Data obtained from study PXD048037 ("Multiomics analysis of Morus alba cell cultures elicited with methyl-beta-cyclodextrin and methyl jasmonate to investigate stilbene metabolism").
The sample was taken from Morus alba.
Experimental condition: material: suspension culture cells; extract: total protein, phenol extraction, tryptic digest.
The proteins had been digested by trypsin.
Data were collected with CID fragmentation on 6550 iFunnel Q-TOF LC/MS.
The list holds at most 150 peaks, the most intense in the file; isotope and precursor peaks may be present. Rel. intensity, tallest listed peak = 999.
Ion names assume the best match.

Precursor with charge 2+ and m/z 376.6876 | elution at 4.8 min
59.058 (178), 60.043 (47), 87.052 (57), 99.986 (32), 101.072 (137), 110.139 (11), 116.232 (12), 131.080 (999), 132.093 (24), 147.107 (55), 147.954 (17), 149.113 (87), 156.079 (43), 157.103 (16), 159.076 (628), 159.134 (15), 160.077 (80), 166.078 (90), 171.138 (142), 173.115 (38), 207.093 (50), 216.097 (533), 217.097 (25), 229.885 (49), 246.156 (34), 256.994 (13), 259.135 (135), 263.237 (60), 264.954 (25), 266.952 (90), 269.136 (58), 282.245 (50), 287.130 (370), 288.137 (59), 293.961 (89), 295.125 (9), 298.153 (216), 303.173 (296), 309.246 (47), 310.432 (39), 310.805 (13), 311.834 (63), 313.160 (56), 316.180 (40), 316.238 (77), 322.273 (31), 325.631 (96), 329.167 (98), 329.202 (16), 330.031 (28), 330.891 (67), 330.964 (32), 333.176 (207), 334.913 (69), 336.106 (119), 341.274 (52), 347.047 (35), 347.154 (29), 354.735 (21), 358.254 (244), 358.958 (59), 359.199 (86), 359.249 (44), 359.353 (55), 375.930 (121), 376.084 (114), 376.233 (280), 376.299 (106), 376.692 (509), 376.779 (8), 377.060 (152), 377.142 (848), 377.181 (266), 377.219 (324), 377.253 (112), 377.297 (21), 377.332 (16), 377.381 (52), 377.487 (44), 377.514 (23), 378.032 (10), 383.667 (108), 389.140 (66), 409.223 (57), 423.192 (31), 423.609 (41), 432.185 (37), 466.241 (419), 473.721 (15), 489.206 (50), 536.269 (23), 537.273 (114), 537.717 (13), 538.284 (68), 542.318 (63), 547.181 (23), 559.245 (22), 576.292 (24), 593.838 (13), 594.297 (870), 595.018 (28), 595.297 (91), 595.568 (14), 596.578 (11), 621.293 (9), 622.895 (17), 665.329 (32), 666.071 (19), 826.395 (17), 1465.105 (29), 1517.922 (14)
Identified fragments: y2 (246.156); y3 (303.173); y4 (466.241); y5 (537.273); y6 (594.297); y7 (665.329); y7(2+) (333.176); b2 (159.076); b3 (216.097); b4 (287.130); b5-H2O (432.185); b6-H2O (489.206); a1 (60.043); a2 (131.080); b2 isotope (160.077); y6 isotope (595.297)
First choice: SAGAYGAR
Match confidence: 99%
Formula: C31H49N11O11
Theoretical neutral mass: 751.3613 Da
Bond coverage: 6 of 7
Observed mass: 751.361 Da